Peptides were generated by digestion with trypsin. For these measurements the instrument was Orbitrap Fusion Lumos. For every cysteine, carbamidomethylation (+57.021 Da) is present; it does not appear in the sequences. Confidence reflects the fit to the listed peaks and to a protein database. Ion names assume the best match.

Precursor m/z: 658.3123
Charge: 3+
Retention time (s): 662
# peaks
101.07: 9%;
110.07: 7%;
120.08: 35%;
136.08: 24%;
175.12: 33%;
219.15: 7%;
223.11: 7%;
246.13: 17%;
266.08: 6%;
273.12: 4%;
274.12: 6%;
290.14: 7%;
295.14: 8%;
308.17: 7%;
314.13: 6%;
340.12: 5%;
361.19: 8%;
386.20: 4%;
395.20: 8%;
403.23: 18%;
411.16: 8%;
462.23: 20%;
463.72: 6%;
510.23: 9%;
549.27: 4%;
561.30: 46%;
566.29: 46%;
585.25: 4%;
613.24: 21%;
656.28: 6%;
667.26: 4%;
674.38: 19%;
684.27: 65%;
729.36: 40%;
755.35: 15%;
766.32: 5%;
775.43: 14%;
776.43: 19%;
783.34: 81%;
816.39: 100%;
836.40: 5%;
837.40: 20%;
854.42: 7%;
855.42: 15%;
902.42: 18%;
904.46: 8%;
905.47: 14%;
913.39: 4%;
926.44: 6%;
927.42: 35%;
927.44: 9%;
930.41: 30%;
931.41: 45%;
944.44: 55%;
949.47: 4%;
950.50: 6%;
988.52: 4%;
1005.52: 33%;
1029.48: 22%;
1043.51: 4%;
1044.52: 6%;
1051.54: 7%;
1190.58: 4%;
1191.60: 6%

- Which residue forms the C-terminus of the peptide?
  Arginine, i.e. R.

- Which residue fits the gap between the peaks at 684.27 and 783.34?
  The gap amounts to 99.07; the matching residue is valine (V) at residue mass 99.07.

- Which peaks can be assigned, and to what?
  175.12 y1 +R, 290.14 y2 +D, 403.23 y3 +L, 566.29 y4 +Y, 729.36 y5 +Y, 816.39 y6 +S, 944.44 y7 +Q, 1043.51 y8 +V, 1190.58 y9 +F, 274.12 b2 +CL, 613.24 b5 +SDH, 684.27 b6 +A, 783.34 b7 +V, 930.41 b8 +F, 1029.48 b9 +V, 273.12 y2-NH3, 386.20 y3-NH3, 549.27 y4-NH3, 926.44 y7-H2O, 927.42 y7-NH3, 463.72 y7-H2O++, 246.13 a2, 585.25 a5, 656.28 a6, 755.35 a7, 902.42 a8, 308.17 internal HAV, 340.12 internal SDH, 411.16 internal SDHA, 101.07 Q immonium, 110.07 H immonium, 120.08 F immonium, 136.08 Y immonium

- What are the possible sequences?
  CLSDHAVFVQSYYLDR (99%)

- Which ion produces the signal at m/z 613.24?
  m/z 613.24 = b5; the first 5 residues (CLSDH), charge 1+.